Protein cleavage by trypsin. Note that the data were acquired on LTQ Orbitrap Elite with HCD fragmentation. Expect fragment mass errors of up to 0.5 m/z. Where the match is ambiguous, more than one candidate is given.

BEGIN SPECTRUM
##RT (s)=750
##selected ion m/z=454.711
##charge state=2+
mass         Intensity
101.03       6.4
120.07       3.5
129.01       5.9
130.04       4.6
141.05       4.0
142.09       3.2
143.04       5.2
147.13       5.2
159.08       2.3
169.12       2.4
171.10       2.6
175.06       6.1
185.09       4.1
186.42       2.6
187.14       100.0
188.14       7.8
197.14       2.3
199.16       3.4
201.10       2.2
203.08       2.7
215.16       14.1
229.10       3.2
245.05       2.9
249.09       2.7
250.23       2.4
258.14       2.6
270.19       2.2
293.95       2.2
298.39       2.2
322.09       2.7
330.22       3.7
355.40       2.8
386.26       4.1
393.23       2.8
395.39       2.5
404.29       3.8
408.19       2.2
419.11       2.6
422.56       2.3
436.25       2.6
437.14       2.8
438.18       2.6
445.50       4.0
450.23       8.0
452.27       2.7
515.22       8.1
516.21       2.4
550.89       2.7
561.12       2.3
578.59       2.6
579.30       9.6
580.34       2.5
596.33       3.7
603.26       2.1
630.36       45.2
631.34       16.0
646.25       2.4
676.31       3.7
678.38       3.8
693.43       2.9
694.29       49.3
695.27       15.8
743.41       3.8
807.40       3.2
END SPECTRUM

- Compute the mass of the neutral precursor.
  Computed: 907.407 Da. Method: (m/z − 1.00728) × 2.

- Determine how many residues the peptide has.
  It contains 7 residues.

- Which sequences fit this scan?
  TLDEQM[+15.9949]R
Reliability: 0.99

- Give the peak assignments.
  175.06 [y1 +R] | 322.09 [y2 +M[+15.9949]] | 450.23 [y3 +Q] | 579.30 [y4 +E] | 694.29 [y5 +D] | 807.40 [y6 +L] | 215.16 [b2 +TL] | 330.22 [b3 +D] | 676.31 [y5-H2O] | 197.14 [b2-H2O] | 187.14 [a2] | 580.34 [y4 isotope] | 695.27 [y5 isotope]

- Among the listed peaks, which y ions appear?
  y1, y2, y3, y4, y5 and y6.

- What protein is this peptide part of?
  Uncharacterized protein (Ccel_1342, B8I198, Ruminiclostridium cellulolyticum), residues 76 to 82.

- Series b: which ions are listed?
  b2 and b3.

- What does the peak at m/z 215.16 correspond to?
  The identity of the m/z 215.16 peak is b2: the first 2 residues (TL), charge 1+.